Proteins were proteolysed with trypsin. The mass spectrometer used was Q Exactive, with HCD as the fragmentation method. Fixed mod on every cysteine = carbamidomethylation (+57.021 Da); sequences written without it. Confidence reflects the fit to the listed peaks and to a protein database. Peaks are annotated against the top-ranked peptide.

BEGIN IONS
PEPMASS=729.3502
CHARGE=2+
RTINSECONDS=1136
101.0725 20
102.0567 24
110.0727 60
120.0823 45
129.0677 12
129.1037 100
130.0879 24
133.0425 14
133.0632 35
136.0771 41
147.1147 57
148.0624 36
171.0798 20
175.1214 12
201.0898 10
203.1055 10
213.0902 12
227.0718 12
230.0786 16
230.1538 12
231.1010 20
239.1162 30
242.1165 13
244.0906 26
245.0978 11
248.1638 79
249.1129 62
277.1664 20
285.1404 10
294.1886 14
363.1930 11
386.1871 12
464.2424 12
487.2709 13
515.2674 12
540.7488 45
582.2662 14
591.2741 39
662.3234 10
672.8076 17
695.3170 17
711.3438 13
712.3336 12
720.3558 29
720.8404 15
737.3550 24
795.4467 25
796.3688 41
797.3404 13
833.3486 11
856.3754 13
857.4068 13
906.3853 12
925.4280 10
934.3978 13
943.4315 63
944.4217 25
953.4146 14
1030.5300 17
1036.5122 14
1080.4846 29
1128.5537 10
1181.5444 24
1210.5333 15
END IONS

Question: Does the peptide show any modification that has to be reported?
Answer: No, none.

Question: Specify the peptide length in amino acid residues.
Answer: Residue count: 12.

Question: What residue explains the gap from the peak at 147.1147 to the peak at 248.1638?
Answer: The difference is 101.0491, which corresponds to threonine (T), residue mass 101.0477.

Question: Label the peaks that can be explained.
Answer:
110.07,Imm-H
120.08,Imm-F
129.10,y1-H2O
130.09,y1-NH3
136.08,Imm-Y
147.11,y1
230.15,y2-H2O
239.12,internal TH
248.16,y2
285.14,internal HF
363.19,y3
386.19,internal THF
464.24,y4
487.27,a4
515.27,b4
540.75,y9 2+
582.27,y10-H2O 2+
591.27,y10 2+
672.81,y11 2+
695.32,y6
720.84,precursor-NH3 2+
796.37,y7
925.43,y8-H2O
943.43,y8
1080.48,y9
1181.54,y10
1210.53,b10

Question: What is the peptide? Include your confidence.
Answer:
1. IYTHFTCATDTK	0.99

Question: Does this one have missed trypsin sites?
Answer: Zero missed sites.

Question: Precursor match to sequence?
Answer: From the calculated m/z, 729.3401, an error of +13.8 ppm follows.

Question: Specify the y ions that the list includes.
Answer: y1, y2, y3, y4, y6, y7, y8, y9, y10 and y11.

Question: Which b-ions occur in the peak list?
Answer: b4 and b10.